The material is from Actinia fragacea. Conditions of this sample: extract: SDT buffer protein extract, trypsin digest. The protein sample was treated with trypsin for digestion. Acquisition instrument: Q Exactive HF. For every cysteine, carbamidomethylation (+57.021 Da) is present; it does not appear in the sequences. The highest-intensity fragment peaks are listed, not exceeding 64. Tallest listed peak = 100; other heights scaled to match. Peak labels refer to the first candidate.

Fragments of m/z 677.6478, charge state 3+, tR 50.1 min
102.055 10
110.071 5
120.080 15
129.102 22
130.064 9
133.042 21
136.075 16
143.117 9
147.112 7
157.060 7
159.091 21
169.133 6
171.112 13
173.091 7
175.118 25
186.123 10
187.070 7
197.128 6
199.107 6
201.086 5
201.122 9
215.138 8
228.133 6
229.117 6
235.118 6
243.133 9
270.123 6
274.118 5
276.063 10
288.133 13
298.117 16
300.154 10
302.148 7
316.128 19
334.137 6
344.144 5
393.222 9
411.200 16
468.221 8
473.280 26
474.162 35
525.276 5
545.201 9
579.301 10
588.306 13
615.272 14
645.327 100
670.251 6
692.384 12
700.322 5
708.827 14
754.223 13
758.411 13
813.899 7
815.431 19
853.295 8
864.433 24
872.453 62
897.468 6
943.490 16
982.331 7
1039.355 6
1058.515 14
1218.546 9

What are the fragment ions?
[(175.12, "y1 +R"), (473.28, "y4 +QAV"), (588.31, "y5 +D"), (645.33, "y6 +G"), (758.41, "y7 +L"), (815.43, "y8 +G"), (872.45, "y9 +G"), (943.49, "y10 +A"), (1058.52, "y11 +D"), (1218.55, "y12 +C"), (708.83, "y14++ +PT"), (316.13, "b2 +EW"), (615.27, "b5 +IGE"), (298.12, "b2-H2O"), (411.20, "b3-H2O"), (468.22, "b4-H2O"), (102.06, "a1"), (288.13, "a2"), (143.12, "int IG-CO"), (171.11, "int IG"), (187.07, "int GE"), (199.11, "int PT"), (228.13, "int GGL"), (276.06, "int CD"), (300.15, "int IGE"), (474.16, "int PTCD"), (545.20, "int PTCDA"), (133.04, "imm. C(cam)"), (159.09, "imm. W")]

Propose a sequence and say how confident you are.
EWIGEPTCDAGGLGDQAVR [0.99]